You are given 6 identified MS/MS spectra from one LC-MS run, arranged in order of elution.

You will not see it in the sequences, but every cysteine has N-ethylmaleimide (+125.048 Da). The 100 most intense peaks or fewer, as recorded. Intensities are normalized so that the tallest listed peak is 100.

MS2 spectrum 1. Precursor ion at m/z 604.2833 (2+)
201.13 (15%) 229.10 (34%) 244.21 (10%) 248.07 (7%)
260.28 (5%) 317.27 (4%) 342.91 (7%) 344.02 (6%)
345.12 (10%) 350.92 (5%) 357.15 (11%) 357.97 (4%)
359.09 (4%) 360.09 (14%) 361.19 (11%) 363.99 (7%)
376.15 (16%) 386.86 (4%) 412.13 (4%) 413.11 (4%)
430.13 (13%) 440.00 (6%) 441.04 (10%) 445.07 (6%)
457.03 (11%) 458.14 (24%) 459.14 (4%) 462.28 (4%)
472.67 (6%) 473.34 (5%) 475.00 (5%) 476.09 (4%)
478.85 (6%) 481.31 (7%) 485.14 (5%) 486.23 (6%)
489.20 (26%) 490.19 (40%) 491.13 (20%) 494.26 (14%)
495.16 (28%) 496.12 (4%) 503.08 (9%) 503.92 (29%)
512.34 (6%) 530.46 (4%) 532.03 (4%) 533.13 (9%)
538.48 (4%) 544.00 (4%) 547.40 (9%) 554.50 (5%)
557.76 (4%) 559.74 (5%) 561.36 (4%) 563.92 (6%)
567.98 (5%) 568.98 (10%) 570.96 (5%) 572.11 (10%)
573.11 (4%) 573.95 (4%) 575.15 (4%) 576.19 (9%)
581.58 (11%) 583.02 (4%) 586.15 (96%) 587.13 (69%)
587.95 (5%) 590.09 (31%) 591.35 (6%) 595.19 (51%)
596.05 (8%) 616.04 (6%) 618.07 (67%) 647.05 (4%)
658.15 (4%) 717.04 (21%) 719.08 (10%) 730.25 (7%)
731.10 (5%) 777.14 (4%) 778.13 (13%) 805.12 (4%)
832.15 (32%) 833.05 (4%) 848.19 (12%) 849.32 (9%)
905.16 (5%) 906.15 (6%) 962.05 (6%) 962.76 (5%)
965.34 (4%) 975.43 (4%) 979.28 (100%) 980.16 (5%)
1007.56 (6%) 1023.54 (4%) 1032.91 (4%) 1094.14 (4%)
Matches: {"VEFDVEEGQR": 0.98}
Modified residues: none; Molecular formula: C51H78N14O20; Order taken from the database: V1-E2, Q9-R10
Assigned peaks: 201.13 -> a2; 229.10 -> b2; 360.09 -> y3; 376.15 -> b3; 489.20 -> y4; 490.19 -> y8++; 572.11 -> b5-H2O; 573.11 -> b5-H2O isotope; 590.09 -> b5; 595.19 -> p-H2O++; 618.07 -> y5; 717.04 -> y6; 719.08 -> b6; 832.15 -> y7; 833.05 -> y7 isotope; 848.19 -> b7; 905.16 -> b8; 979.28 -> y8; 980.16 -> y8 isotope

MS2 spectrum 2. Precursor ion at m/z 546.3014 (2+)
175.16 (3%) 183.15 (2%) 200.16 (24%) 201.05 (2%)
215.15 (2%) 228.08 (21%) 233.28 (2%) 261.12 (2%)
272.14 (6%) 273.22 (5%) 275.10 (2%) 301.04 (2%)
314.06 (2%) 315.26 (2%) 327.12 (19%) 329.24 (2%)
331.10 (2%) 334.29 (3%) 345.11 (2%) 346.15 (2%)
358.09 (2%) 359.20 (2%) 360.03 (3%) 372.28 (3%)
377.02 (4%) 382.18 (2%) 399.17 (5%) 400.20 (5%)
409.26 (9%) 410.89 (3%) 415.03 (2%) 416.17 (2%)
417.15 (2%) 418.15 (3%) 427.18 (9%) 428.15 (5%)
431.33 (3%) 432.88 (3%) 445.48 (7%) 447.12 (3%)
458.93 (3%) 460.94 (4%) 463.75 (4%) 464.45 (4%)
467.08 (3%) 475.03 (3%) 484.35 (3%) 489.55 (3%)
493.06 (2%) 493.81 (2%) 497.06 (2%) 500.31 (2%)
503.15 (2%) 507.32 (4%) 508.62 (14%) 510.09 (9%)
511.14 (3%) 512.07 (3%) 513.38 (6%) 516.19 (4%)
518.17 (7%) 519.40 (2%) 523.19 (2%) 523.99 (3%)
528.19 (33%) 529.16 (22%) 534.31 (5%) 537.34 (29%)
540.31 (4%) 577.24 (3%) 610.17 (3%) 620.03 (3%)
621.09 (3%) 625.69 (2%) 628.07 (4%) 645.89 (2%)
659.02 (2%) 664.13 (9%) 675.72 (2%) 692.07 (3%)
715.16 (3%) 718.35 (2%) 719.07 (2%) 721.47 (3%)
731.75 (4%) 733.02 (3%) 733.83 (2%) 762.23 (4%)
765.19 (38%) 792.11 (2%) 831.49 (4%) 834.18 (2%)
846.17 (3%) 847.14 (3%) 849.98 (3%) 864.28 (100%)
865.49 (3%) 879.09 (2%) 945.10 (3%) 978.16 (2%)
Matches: {"NIVTSLSTEK": 0.95}
Modified residues: none; Molecular formula: C46H82N12O18; Order taken from the database: N1-I2, L6-S7, T8-K10
Assigned peaks: 200.16 -> a2; 228.08 -> b2; 327.12 -> b3; 377.02 -> y3; 400.20 -> a4; 537.34 -> p-H2O++; 577.24 -> y5; 664.13 -> y6; 765.19 -> y7; 864.28 -> y8

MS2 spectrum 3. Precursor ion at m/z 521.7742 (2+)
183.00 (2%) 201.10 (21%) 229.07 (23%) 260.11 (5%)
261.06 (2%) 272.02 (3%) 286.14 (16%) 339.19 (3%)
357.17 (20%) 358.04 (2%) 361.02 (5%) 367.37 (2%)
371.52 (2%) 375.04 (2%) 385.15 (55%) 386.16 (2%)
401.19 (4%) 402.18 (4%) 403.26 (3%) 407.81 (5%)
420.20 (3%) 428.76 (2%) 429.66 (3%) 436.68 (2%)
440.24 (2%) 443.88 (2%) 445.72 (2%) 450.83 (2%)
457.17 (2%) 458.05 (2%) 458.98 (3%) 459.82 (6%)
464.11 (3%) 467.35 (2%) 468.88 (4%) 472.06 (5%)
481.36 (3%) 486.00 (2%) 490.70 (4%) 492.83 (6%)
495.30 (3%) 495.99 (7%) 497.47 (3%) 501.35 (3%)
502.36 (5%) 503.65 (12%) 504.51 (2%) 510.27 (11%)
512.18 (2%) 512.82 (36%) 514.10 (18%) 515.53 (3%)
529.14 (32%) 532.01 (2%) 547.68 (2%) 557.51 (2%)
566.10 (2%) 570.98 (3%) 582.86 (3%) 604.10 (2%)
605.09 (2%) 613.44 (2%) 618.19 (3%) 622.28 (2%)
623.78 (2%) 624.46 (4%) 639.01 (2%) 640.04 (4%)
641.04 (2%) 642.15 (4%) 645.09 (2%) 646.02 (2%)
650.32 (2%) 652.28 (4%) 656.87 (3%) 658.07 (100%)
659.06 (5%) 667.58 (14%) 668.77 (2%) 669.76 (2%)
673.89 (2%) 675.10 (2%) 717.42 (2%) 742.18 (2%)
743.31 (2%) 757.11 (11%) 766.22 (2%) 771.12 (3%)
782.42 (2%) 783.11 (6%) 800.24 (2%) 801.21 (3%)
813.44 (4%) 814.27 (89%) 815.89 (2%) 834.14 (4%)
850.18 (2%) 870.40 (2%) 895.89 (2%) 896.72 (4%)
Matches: {"DLGVEPGDIK": 0.98}
Modified residues: none; Molecular formula: C45H75N11O17; Order taken from the database: D1-L2, P6-D8, I9-K10
Assigned peaks: 201.10 -> a2; 229.07 -> b2; 260.11 -> y2; 286.14 -> b3; 357.17 -> a4 or y3-H2O; 385.15 -> b4; 386.16 -> b4 isotope; 512.82 -> p-H2O++; 514.10 -> b5; 529.14 -> y5; 658.07 -> y6; 659.06 -> y6 isotope; 757.11 -> y7; 783.11 -> b8; 814.27 -> y8

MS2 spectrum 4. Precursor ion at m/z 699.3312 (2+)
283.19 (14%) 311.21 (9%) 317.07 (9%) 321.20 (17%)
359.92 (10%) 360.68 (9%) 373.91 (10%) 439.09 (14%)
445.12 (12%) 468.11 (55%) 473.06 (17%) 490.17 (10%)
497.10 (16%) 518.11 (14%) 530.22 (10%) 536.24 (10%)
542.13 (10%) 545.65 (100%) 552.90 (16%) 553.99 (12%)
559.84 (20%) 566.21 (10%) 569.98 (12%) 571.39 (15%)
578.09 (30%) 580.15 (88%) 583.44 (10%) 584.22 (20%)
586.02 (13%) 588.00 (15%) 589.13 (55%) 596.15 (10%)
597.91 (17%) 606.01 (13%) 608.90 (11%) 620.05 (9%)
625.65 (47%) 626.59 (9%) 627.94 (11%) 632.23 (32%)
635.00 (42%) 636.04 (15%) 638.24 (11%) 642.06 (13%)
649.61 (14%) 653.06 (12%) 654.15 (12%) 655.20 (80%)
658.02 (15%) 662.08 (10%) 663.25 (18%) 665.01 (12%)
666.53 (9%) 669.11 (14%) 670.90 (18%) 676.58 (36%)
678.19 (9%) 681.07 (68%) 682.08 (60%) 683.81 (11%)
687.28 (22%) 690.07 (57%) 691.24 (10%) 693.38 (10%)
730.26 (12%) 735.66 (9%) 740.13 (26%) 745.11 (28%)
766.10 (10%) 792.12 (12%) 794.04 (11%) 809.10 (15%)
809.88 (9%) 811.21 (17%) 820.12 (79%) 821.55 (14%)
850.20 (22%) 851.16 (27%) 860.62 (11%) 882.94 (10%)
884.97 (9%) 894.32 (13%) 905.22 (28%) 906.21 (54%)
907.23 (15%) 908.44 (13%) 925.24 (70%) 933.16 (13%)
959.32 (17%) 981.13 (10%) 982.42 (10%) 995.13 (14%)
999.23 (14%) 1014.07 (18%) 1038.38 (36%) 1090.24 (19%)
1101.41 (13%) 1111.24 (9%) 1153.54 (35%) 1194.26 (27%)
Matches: {"FPDINASVDYEK": 0.95}
Modified residues: none; Molecular formula: C63H92N14O22; Order taken from the database: V8-D9, Y10-K12
Assigned peaks: 359.92 -> b3; 439.09 -> y3; 445.12 -> a4; 473.06 -> b4; 569.98 -> b5-NH3; 625.65 -> y11++; 653.06 -> y5; 658.02 -> b6; 690.07 -> p-H2O++; 740.13 -> y6; 745.11 -> b7; 811.21 -> y7; 925.24 -> y8; 959.32 -> b9; 1038.38 -> y9; 1153.54 -> y10

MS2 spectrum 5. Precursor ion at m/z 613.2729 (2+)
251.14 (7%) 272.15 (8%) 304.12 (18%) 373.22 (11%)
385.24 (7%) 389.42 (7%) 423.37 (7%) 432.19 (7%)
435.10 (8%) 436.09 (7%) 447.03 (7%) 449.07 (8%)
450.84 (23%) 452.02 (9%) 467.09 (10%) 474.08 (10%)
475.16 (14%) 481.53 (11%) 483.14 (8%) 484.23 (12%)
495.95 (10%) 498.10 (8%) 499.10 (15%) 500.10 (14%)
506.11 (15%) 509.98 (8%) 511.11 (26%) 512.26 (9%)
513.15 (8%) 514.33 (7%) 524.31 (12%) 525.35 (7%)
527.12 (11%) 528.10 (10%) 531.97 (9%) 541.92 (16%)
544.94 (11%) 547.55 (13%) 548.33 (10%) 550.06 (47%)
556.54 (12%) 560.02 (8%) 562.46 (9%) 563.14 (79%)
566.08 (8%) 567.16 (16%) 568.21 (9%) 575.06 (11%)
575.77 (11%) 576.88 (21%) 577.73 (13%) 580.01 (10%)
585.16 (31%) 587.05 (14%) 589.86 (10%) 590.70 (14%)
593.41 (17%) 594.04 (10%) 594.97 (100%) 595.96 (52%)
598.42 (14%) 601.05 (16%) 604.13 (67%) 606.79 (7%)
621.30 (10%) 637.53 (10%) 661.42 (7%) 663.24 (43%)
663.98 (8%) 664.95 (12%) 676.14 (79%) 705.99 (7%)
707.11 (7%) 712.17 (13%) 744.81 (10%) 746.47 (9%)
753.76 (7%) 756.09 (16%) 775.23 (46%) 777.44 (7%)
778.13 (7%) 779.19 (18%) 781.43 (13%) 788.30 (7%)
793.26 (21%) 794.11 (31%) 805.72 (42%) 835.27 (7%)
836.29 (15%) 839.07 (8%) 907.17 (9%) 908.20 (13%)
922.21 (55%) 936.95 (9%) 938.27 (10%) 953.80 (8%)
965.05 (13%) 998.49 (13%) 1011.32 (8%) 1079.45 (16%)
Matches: {"DGMFVLGDEDK": 0.98}
Modified residues: none; Molecular formula: C52H80N12O20S; Order taken from the database: D1-M3, E9-D10
Assigned peaks: 304.12 -> b3; 450.84 -> b4; 452.02 -> b4 isotope; 506.11 -> y4; 550.06 -> b5; 563.14 -> y5; 604.13 -> p-H2O++; 663.24 -> b6; 676.14 -> y6; 775.23 -> y7; 835.27 -> b8; 922.21 -> y8; 1079.45 -> b10

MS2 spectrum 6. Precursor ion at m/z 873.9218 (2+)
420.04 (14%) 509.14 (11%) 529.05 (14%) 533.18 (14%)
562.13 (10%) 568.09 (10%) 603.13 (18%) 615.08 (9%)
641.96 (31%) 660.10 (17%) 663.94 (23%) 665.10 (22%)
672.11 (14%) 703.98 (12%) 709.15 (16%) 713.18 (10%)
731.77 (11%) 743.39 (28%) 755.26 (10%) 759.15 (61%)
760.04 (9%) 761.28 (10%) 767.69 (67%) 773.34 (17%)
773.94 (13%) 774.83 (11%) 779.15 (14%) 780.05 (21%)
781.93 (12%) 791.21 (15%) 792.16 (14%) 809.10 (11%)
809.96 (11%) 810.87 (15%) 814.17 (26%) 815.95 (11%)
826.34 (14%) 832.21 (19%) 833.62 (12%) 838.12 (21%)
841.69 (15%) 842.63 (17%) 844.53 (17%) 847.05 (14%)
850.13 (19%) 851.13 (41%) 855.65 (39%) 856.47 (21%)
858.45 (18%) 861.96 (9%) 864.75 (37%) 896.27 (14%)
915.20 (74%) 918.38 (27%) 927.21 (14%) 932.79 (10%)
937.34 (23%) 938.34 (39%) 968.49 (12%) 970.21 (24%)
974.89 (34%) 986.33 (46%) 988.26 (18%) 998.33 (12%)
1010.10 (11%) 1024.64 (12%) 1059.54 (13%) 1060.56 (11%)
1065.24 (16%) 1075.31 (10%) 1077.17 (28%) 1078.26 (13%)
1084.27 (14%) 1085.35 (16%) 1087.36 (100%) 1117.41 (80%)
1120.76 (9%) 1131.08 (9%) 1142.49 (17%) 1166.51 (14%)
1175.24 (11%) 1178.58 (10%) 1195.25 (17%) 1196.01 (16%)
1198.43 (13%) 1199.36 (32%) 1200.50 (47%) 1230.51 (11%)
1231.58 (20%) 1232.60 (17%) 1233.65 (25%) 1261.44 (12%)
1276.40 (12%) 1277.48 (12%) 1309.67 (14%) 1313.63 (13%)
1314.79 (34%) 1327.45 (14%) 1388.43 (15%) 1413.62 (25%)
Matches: {"AEGTGMITAGVSYTFGGK": 0.99}
Modified residues: none; Molecular formula: C76H119N19O26S; Order taken from the database: A1-M6, G10-V11, T14-K18
Assigned peaks: 509.14 -> y5; 529.05 -> b6-H2O; 660.10 -> b7; 672.11 -> y6; 759.15 -> y7; 760.04 -> y7 isotope; 761.28 -> b8; 832.21 -> b9; 864.75 -> p-H2O++; 915.20 -> y9; 986.33 -> y10; 988.26 -> b11; 1075.31 -> b12; 1087.36 -> y11; 1200.50 -> y12

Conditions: The protease used was trypsin. Which instrument and fragmentation? Orbitrap Fusion Lumos and CID. Low-resolution MS/MS; allow 0.5 m/z on fragment masses.